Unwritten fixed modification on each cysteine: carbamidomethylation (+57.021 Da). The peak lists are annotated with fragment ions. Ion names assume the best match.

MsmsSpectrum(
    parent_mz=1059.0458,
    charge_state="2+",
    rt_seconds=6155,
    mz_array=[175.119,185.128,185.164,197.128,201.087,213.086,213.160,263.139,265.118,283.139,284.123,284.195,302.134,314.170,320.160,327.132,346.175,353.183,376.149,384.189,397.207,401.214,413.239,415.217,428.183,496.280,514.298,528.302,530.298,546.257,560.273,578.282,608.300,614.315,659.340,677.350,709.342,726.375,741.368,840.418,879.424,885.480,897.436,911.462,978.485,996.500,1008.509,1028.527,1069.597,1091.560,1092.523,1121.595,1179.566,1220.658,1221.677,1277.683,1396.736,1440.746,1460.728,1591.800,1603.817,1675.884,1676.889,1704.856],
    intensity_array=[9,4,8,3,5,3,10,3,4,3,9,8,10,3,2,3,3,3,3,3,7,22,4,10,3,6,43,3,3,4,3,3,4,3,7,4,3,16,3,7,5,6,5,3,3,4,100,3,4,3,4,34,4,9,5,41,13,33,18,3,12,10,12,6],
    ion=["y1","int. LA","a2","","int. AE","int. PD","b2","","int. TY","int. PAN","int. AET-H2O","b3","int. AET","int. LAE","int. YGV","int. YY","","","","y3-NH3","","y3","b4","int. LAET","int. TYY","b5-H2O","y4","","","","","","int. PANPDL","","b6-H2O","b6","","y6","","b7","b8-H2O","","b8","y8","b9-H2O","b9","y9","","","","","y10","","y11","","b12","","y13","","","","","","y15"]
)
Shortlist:
1. VLAETYYGVIPANPDLPER: 0.99
PTMs: none
Elemental formula: C97H149N23O30
Theoretical neutral mass: 2116.0841 Da
Precursor mass error: -3.3 ppm
Intensity explained: 76%
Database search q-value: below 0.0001
Source protein: Peptidase, M16 family (SPO3371, Q5LN41)
Stretches of unproven order: V1-L2, T5-Y6, P14-D15, P17-E18

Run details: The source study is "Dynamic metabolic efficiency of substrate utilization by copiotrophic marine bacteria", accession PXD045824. Species listed for the study: Alteromonas macleodii and Ruegeria pomeroyi DSS-3. Conditions of this sample: strain: DSS-3; material: cells; medium: acetate. enzyme=trypsin. These spectra were measured on Orbitrap Fusion.